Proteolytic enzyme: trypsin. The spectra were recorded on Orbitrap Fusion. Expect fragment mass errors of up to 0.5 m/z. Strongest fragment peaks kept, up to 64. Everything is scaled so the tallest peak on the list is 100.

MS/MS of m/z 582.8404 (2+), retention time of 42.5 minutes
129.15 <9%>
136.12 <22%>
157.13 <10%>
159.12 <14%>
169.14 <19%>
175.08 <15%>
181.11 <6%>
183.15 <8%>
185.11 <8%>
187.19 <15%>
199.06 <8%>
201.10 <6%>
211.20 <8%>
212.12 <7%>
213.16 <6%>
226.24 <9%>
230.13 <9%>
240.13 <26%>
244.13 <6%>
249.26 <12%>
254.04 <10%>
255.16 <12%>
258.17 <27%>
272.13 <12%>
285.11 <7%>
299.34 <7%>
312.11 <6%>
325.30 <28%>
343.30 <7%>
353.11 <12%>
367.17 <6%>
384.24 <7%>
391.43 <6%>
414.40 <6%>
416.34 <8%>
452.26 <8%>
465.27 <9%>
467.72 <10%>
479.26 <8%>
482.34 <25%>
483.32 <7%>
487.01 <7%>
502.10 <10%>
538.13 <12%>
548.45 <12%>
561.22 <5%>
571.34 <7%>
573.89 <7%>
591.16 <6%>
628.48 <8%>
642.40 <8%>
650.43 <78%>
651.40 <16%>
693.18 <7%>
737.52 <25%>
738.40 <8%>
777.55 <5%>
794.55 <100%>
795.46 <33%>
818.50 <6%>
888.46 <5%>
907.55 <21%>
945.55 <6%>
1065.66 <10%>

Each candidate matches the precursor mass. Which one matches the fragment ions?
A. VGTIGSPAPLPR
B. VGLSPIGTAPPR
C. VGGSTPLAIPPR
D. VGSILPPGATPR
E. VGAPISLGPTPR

Answer: A

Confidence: confident, 99%
Identified fragments: a(2) at 129.15 | b(2) at 157.13 | y(1) at 175.08 | a(3) at 230.13 | b(3)-H2O at 240.13 | y(2)-NH3 at 255.16 | b(3) at 258.17 | y(2) at 272.13 | a(4) at 343.30 | y(4)-NH3 at 465.27 | y(4) at 482.34 | y(4) iso1 at 483.32 | precursor-H2O++ at 573.89 | y(6) at 650.43 | y(6) iso1 at 651.40 | y(7) at 737.52 | y(7) iso1 at 738.40 | y(8)-NH3 at 777.55 | y(8) at 794.55 | y(8) iso1 at 795.46 | y(9) at 907.55 | y(11) at 1065.66